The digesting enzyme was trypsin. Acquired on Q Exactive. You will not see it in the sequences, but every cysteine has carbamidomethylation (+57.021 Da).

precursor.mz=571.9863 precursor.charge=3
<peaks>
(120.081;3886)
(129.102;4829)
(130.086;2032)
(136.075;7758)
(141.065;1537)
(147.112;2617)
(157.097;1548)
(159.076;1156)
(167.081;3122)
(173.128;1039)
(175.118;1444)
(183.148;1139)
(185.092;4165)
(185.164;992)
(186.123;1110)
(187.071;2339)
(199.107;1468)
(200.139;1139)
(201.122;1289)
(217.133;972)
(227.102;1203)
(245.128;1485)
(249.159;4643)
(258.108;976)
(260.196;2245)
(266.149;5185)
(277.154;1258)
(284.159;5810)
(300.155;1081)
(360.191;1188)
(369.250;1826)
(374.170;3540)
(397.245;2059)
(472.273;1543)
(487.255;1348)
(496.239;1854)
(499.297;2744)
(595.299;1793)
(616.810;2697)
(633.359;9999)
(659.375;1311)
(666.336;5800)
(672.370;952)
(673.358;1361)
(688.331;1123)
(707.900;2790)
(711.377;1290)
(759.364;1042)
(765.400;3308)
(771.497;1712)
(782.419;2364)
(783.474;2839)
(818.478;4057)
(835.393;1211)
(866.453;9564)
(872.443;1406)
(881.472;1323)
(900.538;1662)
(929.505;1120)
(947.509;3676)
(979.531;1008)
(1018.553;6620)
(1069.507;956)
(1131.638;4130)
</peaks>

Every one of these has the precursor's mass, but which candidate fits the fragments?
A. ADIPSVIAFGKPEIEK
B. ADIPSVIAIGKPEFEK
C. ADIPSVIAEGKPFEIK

ADIPSVIAEGKPFEIK, candidate C.

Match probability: 0.99
Explained peaks: 147.112 (y1); 260.196 (y2); 633.359 (y5); 818.478 (y7); 947.509 (y8); 1018.553 (y9); 1131.638 (y10); 659.375 (y12^2+); 707.900 (y13^2+); 187.071 (b2); 300.155 (b3); 129.102 (y1-H2O); 130.086 (y1-NH3); 929.505 (y8-H2O); 159.076 (a2); 258.108 (internal AEG); 266.149 (internal PSV-H2O); 284.159 (internal PSV); 374.170 (internal PFE); 397.245 (internal IPSV); 487.255 (internal PFEI); 120.081 (Imm-F)
Probably mixed in: YLTVACIFR (2+), giving 175.118 (y1); 277.154 (b2); 595.299 (y4); 666.336 (y5); 866.453 (y7); 979.531 (y8)